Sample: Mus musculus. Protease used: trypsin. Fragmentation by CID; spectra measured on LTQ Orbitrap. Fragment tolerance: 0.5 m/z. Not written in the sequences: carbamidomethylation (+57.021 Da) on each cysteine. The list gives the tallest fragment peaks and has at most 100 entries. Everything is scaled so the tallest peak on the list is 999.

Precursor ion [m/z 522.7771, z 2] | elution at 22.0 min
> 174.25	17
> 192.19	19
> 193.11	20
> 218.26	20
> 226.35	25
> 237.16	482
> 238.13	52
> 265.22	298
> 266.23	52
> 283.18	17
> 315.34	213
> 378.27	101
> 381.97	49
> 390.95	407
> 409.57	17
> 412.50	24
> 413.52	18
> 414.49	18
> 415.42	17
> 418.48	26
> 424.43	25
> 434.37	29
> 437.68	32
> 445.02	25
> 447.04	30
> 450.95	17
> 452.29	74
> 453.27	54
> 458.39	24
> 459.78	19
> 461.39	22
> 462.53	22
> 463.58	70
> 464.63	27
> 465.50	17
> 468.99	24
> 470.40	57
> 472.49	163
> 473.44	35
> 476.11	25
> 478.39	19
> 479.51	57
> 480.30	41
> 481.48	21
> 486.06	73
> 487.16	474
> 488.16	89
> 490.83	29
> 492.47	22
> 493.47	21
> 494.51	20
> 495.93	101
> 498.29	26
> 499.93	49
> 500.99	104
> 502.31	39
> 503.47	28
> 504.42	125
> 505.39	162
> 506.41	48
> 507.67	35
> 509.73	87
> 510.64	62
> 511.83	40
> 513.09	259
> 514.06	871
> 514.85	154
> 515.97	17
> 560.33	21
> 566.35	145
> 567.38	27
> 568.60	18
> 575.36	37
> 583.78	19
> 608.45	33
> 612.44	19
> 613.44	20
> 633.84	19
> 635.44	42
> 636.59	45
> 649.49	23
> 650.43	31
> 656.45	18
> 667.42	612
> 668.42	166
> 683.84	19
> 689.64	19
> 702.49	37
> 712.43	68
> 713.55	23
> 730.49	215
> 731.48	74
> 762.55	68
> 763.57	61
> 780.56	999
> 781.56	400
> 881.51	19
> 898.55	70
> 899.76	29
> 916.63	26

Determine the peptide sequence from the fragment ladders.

The precursor appears at m/z 522.7771 with charge 2+; its neutral mass is 1043.540 Da.

From the C-terminus, the y series, with water plus one proton (19.018) as its origin:
y2 218.26: +199.24 = possibly A + K/Q
y3 315.34: +97.08 = P
y4 452.29: +136.95 = H
y5 566.35: +114.06 = N
y6 667.42: +101.07 = T
y7 780.56: +113.14 = L/I
Delta mass, final y ion to intact peptide (MH+): 263.99 = possibly T + Y

The b ions, taken from the N-terminus, build up from a proton (1.007):
b2 265.22: +264.21 = possibly T + Y
b3 378.27: +113.05 = L/I
b(n) 730.49: +352.22 = a gap that this step does not resolve
b(n) 898.55: +168.06 = possibly A + P
MH+ minus water minus the last b ion: 127.99 = K/Q

Joining the ladders at b 898.55 and y 218.26: 71.26 = A

Putting the steps together: (264.21 Da)LTNHPA(K/Q). This is not a full sequence. I and L are not distinguished.

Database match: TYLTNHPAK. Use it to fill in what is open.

TY weighs 264.111, for the gap of 264.21.
Whole peptide: calculated 1043.540 Da, measured 1043.540.

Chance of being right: 0.99
Assigned peaks:
218.26  y2
237.16  a2
265.22  b2
315.34  y3
378.27  b3
390.95  y7^2
452.29  y4
461.39  b4-H2O
472.49  y8^2
514.06  p-H2O^2
566.35  y5
567.38  y5 isotope
575.36  b5-H2O
649.49  y6-H2O
650.43  y6-NH3
667.42  y6
668.42  y6 isotope
712.43  b6-H2O
713.55  b6-H2O isotope
730.49  b6
731.48  b6 isotope
762.55  y7-H2O
780.56  y7
781.56  y7 isotope
898.55  b8